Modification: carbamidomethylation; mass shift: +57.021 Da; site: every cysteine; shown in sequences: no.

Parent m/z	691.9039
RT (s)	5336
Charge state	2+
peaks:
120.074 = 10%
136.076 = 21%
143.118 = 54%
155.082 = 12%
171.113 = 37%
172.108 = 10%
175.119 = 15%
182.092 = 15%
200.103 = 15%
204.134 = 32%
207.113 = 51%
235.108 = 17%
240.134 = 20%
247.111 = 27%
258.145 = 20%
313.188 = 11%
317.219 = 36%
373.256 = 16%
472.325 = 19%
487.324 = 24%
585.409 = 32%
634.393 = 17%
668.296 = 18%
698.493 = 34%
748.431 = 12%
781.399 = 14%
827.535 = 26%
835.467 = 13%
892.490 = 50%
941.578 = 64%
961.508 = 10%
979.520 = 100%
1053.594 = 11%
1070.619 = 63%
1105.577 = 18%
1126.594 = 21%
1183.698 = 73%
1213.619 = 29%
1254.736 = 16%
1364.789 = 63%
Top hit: QALENELLVVVR (confident)
Mods: none | Matched intensity: 37% | Bond coverage: 10 of 11 | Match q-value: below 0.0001
Identified fragments:
* 172.108 = a2
* 175.119 = y1
* 182.092 = b2-H2O
* 200.103 = b2
* 313.188 = b3
* 373.256 = y3
* 472.325 = y4
* 585.409 = y5
* 698.493 = y6
* 827.535 = y7
* 941.578 = y8
* 1053.594 = y9-NH3
* 1070.619 = y9
* 1183.698 = y10
* 1254.736 = y11

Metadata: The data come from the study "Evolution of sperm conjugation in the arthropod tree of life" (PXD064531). Conditions of this sample: organism: Cuerna striata; material: spermatostyles (pooled from several males); extract: SDS-PAGE gel slice, in-gel tryptic digest; fraction: gel slice 2. The proteins had been digested by trypsin. Spectrometer: Orbitrap Fusion Lumos.